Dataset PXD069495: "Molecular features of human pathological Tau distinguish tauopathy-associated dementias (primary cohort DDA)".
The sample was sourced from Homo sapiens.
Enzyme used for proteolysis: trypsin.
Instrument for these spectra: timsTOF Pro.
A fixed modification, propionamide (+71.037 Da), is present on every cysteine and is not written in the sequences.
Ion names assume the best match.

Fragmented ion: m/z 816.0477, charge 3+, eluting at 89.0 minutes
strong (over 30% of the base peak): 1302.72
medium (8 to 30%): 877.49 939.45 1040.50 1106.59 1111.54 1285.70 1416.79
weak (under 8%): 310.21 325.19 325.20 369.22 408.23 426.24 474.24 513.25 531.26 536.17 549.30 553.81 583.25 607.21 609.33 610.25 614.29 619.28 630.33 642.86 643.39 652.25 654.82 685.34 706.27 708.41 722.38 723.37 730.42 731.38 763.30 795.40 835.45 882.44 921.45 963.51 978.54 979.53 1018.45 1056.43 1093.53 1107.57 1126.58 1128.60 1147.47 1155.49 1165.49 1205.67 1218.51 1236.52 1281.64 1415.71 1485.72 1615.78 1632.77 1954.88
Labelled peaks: 474.24 -> b4, 513.25 -> b5-H2O, 531.26 -> b5, 609.33 -> y5, 630.33 -> b6, 731.38 -> b7, 795.40 -> y6, 882.44 -> y7, 921.45 -> y8-H2O, 939.45 -> y8, 1018.45 -> b10, 1040.50 -> y9, 1093.53 -> y10-H2O, 1111.54 -> y10, 1147.47 -> b11-H2O, 1165.49 -> b11, 1218.51 -> b12-H2O, 1236.52 -> b12, 1281.64 -> y12, 1485.72 -> y14, 1954.88 -> y19-H2O
Top candidate: VSCLGVTDDGM(ox)AVATGSWDSFLK
Estimated probability: 0.99
Calculated monoisotopic mass: 2445.1192 Da | Error: +0.8 ppm | Matched intensity: 28% | Observed mass: 2445.121 Da | Order taken from the database: V1-L4, D19-K23